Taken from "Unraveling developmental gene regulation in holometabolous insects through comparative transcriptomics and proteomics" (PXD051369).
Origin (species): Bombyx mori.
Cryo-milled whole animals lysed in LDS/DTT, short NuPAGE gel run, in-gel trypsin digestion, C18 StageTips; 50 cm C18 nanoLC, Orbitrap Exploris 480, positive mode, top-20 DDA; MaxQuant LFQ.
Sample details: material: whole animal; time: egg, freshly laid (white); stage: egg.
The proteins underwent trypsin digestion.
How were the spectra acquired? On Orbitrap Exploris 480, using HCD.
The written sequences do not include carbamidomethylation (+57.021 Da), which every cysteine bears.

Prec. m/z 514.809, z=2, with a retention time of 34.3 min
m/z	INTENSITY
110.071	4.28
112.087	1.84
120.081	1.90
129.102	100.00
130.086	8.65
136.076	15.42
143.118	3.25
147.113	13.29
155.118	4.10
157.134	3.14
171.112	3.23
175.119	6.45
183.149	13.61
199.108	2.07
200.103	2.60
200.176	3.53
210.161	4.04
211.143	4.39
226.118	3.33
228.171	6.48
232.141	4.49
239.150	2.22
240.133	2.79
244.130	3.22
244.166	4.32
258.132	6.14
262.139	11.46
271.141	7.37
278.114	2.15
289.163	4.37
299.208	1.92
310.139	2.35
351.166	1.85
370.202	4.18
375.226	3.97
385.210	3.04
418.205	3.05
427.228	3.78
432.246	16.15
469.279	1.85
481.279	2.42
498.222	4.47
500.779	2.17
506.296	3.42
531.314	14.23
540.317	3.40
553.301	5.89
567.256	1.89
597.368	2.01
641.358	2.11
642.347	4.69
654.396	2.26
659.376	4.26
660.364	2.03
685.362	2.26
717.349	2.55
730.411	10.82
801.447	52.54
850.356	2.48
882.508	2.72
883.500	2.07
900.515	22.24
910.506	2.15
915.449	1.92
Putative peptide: KVAAQVGLDK, probability 75% or other, probability 25%
Peaks accounted for: y1+ +K = 147.113, y2+ +D = 262.139, y3+ +L = 375.226, y4+ +G = 432.246, y5+ +V = 531.314, y6+ +Q = 659.376, y7+ +A = 730.411, y8+ +A = 801.447, y9+ +V = 900.515, b2+ +KV = 228.171, b3+ +A = 299.208, b6+ +AQV = 597.368, b7+ +G = 654.396, b9+ +LD = 882.508, y1-H2O+ = 129.102, y1-NH3+ = 130.086, y2-H2O+ = 244.130, y6-H2O+ = 641.358, y6-NH3+ = 642.347, b2-H2O+ = 210.161, b2-NH3+ = 211.143, b5-NH3+ = 481.279, a2+ = 200.176, prec-NH3++ = 506.296, internal VA-CO = 143.118, internal VA = 171.112, internal AQ = 200.103, internal AAQ = 271.141, internal VGLD = 385.210